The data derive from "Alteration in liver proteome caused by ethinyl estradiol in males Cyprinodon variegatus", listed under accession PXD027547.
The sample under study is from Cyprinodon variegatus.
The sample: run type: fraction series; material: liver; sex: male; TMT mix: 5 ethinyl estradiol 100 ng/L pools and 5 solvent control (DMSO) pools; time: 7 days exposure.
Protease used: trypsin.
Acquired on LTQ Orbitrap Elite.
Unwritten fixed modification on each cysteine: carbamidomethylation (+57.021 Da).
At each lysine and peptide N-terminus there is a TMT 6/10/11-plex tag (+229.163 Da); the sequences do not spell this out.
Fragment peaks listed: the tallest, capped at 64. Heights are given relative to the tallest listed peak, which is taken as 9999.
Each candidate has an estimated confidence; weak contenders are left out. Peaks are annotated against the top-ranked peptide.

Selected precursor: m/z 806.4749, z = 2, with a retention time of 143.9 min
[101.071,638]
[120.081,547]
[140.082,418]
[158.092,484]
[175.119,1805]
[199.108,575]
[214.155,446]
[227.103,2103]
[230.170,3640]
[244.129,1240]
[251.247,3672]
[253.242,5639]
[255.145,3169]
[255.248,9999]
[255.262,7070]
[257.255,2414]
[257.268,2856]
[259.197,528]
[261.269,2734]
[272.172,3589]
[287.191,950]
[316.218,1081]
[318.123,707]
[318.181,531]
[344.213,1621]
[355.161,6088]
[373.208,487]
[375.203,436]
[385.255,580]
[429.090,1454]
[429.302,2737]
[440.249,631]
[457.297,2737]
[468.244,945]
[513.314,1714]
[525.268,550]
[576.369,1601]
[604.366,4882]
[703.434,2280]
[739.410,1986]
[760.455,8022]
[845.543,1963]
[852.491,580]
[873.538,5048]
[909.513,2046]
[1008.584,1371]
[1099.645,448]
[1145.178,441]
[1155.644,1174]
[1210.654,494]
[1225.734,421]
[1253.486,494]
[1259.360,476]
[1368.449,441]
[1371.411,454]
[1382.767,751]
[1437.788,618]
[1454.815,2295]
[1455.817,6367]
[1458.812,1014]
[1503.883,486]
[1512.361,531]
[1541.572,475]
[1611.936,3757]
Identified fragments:
| m/z | ion |
|---|---|
| 760.455 | b6 |
| 355.161 | internal-PEQ |
| 873.538 | b7 |
| 604.366 | b4 |
| 1611.936 | precursor |
| 230.170 | intact tag |
| 272.172 | y2 |
| 255.145 | y2-NH3 |
| 429.302 | a3 |
| 457.297 | b3 |
| 703.434 | b5 |
| 909.513 | y8 |
| 739.410 | y6 |
| 845.543 | a7 |
| 175.119 | y1 |
| 513.314 | y4 |
| 344.213 | b2 |
| 576.369 | a4 |
| 1008.584 | y9 |
| 1155.644 | y10 |
| 316.218 | a2 |
| 287.191 | b1 |
| 468.244 | internal-LPEQ |
| 101.071 | Imm-Q |
| 385.255 | y3 |
| 852.491 | y7 |
| 120.081 | Imm-F |
| 318.181 | internal-GLF |
| 259.197 | a1 |
| 158.092 | y1-NH3 |
| 1099.645 | b9 |
Top hit: GGLFVGLPEQIPR
P(correct): 99%
PTMs: only the fixed ones
Precursor error: +0.3 ppm
Explained intensity: 54%
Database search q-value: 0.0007
Taxon: Cyprinodon variegatus
Observed mass: 1610.935 Da
Order not shown by the fragments: P8-E9